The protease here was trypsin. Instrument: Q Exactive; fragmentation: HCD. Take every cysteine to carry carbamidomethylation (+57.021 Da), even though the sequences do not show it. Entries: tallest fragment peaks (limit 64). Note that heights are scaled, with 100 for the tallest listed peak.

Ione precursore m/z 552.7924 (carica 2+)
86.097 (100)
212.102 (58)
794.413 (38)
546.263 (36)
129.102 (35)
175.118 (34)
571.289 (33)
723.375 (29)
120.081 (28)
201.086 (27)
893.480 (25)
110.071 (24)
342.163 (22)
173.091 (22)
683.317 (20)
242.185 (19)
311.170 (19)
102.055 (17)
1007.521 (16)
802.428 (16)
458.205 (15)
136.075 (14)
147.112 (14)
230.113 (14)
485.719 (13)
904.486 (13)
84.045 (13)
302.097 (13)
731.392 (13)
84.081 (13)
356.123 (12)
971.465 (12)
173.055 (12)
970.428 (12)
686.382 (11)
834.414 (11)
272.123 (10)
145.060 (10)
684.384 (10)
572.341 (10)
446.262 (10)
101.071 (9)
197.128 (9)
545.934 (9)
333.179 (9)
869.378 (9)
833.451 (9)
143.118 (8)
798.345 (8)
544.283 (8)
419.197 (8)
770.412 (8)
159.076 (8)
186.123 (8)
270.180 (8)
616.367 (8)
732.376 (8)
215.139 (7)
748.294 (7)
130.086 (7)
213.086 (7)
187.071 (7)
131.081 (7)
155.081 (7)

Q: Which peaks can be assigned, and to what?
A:
y1	175.118
y6	723.375
y7	794.413
y8	893.480
y9	1007.521
b2	212.102
b3	311.170
parent-NH3 2+	544.283
Q-NH3 immonium	84.045
L/I immonium	86.097
Q immonium	101.071
Y immonium	136.075

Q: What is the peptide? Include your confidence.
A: PNVASQYGIR, confident

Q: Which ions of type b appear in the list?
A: b2 and b3.

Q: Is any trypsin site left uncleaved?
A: Zero.